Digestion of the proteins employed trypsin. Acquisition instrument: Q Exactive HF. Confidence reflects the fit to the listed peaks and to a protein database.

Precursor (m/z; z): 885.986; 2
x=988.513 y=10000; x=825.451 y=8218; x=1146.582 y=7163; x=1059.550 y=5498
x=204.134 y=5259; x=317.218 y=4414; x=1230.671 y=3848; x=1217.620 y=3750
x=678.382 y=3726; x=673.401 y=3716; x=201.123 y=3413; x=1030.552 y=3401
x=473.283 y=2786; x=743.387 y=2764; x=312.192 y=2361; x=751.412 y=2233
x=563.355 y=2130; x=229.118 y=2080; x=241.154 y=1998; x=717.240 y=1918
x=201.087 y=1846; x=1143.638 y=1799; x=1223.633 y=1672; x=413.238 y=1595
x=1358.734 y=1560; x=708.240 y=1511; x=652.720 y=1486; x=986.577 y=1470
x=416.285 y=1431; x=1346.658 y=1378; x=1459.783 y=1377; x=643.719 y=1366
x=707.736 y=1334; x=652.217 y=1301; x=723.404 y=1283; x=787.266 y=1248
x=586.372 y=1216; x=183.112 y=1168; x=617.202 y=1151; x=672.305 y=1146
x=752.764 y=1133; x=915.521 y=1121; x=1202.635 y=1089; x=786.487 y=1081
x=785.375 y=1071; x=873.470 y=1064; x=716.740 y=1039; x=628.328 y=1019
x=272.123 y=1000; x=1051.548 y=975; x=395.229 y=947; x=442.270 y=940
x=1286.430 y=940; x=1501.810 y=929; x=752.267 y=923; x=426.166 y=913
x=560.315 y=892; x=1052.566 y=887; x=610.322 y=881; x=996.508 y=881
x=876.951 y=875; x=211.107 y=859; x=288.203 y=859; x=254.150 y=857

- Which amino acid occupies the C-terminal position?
  R = arginine.

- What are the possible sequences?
  [Acetyl]-VVATQSLDELSINAIR - 99%

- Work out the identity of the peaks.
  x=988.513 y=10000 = n/a; x=825.451 y=8218 = n/a; x=1146.582 y=7163 = n/a; x=1059.550 y=5498 = n/a
x=204.134 y=5259 = n/a; x=317.218 y=4414 = n/a; x=1230.671 y=3848 = y11+; x=1217.620 y=3750 = n/a
x=678.382 y=3726 = n/a; x=673.401 y=3716 = y6+; x=201.123 y=3413 = n/a; x=1030.552 y=3401 = y9+
x=473.283 y=2786 = y4+; x=743.387 y=2764 = n/a; x=312.192 y=2361 = b3+; x=751.412 y=2233 = n/a
x=563.355 y=2130 = n/a; x=229.118 y=2080 = n/a; x=241.154 y=1998 = b2+; x=717.240 y=1918 = n/a
x=201.087 y=1846 = n/a; x=1143.638 y=1799 = y10+; x=1223.633 y=1672 = n/a; x=413.238 y=1595 = b4+
x=1358.734 y=1560 = y12+; x=708.240 y=1511 = n/a; x=652.720 y=1486 = n/a; x=986.577 y=1470 = n/a
x=416.285 y=1431 = n/a; x=1346.658 y=1378 = n/a; x=1459.783 y=1377 = y13+; x=643.719 y=1366 = n/a
x=707.736 y=1334 = n/a; x=652.217 y=1301 = n/a; x=723.404 y=1283 = b7-H2O+; x=787.266 y=1248 = n/a
x=586.372 y=1216 = y5+; x=183.112 y=1168 = n/a; x=617.202 y=1151 = n/a; x=672.305 y=1146 = n/a
x=752.764 y=1133 = n/a; x=915.521 y=1121 = y8+; x=1202.635 y=1089 = n/a; x=786.487 y=1081 = y7+
x=785.375 y=1071 = n/a; x=873.470 y=1064 = n/a; x=716.740 y=1039 = n/a; x=628.328 y=1019 = b6+
x=272.123 y=1000 = n/a; x=1051.548 y=975 = n/a; x=395.229 y=947 = b4-H2O+; x=442.270 y=940 = n/a
x=1286.430 y=940 = n/a; x=1501.810 y=929 = n/a; x=752.267 y=923 = n/a; x=426.166 y=913 = n/a
x=560.315 y=892 = n/a; x=1052.566 y=887 = n/a; x=610.322 y=881 = b6-H2O+; x=996.508 y=881 = n/a
x=876.951 y=875 = n/a; x=211.107 y=859 = n/a; x=288.203 y=859 = y2+; x=254.150 y=857 = n/a

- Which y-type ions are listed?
  y2, y4, y5, y6, y7, y8, y9, y10, y11, y12 and y13.

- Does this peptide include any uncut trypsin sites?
  No missed sites.